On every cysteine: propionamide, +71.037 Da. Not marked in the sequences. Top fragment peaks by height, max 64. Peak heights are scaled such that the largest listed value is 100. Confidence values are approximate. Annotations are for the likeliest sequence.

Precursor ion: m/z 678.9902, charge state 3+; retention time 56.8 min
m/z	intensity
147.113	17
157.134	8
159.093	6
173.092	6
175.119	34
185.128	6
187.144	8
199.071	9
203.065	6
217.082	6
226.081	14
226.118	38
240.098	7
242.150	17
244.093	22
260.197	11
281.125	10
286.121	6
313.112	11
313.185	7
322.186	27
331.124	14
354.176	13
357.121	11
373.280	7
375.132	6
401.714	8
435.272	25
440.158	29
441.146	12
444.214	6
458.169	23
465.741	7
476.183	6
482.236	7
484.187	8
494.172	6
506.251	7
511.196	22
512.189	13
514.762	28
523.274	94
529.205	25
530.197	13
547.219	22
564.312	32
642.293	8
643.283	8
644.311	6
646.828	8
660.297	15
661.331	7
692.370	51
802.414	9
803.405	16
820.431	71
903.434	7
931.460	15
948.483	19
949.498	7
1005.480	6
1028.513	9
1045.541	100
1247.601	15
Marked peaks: y1 +R (175.12) | y2 +F (322.19) | y3 +L (435.27) | y4 +E (564.31) | y5 +Q (692.37) | y6 +Q (820.43) | y7 +Q (948.48) | y8 +P (1045.54) | y8^2+ (523.27) | y10 +SD (1247.60) | b2 +EN (244.09) | b3 +M (375.13) | b4 +T (476.18) | b5 +A (547.22) | b6 +L (660.30) | y6-H2O (802.41) | y6-NH3 (803.41) | y6-H2O^2+ (401.71) | y7-NH3 (931.46) | y7-H2O^2+ (465.74) | y8-NH3 (1028.51) | y8-NH3^2+ (514.76) | b2-H2O (226.08) | b3-H2O (357.12) | b4-H2O (458.17) | b5-H2O (529.21) | b5-NH3 (530.20) | b6-H2O (642.29) | b6-NH3 (643.28) | int. AL-CO (157.13) | int. TA (173.09) | int. AL (185.13) | int. SD (203.07) | int. PQ (226.12) | int. LQ (242.15) | int. QSD-H2O (313.11) | int. ALQ (313.19) | int. QSD (331.12) | int. PQQ (354.18) | int. PQQQ (482.24)
Proposed peptide: ENMTALQSDPQQQELFR 0.99
Molecular formula: C85H135N25O31S | Calculated mass: 2033.9477 Da | Precursor mass error: +0.5 ppm | Cleavages seen: 14 of 16 | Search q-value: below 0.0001 | From protein: Very long-chain specific acyl-CoA dehydrogenase, mitochondrial (ACADVL, P48818) | Position in protein: 616-632 | Residues the ladder does not order: E1-N2, S8-D9

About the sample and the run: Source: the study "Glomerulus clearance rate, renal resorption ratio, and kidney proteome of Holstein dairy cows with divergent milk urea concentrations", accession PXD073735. The biological material was derived from Bos taurus. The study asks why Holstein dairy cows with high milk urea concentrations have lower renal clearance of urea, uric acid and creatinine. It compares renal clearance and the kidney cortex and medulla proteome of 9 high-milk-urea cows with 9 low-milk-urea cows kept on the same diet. Experimental condition: strain: German Holstein; material: kidney cortex and medulla; medium: total mixed ration, 15% crude protein. Digestion enzyme: trypsin. Analysis was carried out on Q Exactive HF.